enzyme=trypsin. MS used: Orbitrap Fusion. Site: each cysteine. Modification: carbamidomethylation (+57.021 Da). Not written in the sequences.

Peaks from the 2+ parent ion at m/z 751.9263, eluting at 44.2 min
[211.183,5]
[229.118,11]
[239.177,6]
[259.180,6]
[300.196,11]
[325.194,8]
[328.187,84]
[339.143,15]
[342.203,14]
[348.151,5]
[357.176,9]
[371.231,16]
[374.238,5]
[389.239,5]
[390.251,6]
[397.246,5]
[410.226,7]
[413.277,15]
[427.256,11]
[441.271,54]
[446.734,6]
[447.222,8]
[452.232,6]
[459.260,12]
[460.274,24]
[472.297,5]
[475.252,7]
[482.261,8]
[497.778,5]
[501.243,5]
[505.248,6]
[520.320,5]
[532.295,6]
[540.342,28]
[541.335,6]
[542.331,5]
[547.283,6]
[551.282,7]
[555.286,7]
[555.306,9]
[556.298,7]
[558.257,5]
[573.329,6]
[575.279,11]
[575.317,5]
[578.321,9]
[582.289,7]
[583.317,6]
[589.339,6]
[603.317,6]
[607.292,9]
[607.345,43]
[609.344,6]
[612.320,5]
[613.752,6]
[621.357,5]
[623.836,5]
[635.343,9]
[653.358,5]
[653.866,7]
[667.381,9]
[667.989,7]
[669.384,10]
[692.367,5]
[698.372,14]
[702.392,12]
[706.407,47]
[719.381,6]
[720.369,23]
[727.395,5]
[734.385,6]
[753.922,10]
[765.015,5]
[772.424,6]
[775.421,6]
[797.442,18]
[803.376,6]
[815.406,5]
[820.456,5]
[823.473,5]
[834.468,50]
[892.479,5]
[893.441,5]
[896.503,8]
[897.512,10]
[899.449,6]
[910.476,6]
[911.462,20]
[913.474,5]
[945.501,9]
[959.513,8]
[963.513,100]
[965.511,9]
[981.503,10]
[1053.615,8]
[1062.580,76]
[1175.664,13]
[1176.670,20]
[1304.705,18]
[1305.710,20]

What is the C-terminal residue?
It is lysine (K).

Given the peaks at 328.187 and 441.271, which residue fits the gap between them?
A gap of 113.084 fits leucine or isoleucine (L/I), residue mass 113.084.

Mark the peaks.
389.239: y3 +EIK
460.274: y4 +A
607.345: y5 +F
706.407: y6 +V
834.468: y7 +Q
963.513: y8 +E
482.261: y8++
1062.580: y9 +V
1175.664: y10 +I
1304.705: y11 +E
702.392: y12++ +V
328.187: b3 +VVE
441.271: b4 +I
540.342: b5 +V
669.384: b6 +E
797.442: b7 +Q
896.503: b8 +V
371.231: y3-H2O
589.339: y5-H2O
945.501: y8-H2O
300.196: a3
413.277: a4
229.118: VE internal
342.203: VEI internal
357.176: VEQ internal
447.222: VFAE internal
1305.710: y11 13C

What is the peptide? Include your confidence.
VVEIVEQVFAEIK (0.99)

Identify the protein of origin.
Cell division protein FtsA (ftsA, A0A444W1T8, Flavobacterium anhuiense), residues 300 to 312.

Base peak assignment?
m/z 963.513 is identified as y8, representing the last 8 residues (EQVFAEIK), charge 1+.